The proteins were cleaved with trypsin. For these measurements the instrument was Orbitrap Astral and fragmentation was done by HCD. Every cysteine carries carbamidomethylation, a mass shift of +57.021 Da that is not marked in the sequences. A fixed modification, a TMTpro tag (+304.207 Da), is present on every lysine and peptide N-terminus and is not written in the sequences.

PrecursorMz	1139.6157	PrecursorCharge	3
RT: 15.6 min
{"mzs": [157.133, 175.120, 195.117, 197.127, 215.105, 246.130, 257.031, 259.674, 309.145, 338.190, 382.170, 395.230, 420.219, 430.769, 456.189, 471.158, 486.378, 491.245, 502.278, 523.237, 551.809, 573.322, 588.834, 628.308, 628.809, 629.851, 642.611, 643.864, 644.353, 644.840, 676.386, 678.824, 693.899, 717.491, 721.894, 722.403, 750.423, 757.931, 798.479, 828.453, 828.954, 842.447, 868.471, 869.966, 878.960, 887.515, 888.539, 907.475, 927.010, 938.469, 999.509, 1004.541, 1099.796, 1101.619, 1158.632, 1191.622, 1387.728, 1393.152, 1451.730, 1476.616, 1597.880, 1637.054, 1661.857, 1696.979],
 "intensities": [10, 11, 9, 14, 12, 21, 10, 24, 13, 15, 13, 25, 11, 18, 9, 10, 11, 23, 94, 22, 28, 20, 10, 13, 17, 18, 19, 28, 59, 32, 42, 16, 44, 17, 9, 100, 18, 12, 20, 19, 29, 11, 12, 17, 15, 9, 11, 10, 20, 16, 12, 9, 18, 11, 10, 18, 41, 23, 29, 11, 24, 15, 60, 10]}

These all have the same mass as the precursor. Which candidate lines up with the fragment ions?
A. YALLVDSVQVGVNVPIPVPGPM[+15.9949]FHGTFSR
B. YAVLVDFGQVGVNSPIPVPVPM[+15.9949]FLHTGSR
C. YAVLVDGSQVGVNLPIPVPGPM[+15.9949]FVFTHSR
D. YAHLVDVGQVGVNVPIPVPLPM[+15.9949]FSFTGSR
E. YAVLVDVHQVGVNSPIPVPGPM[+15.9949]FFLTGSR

D. Number of matched b and y ions: 1 for A, 2 for B, 1 for C, 16 for D and 2 for E.

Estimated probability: 0.99
Explained peaks: y1 (175.120), int(VP) (197.127), b4 2+ (395.230), y4 (420.219), y9-CH4SO 2+ (491.245), b6 2+ (502.278), y9 2+ (523.237), b7 2+ (551.809), y11 2+ (628.308), y11 2+ isotope (628.809), b9 2+ (644.353), b3 (676.386), b10 2+ (693.899), b11 2+ (722.403), b13 2+ (828.954), b14-NH3 2+ (869.966), b5 (888.539), b15 2+ (927.010), y13-CH4SO (1387.728), y13 (1451.730), y15 (1661.857)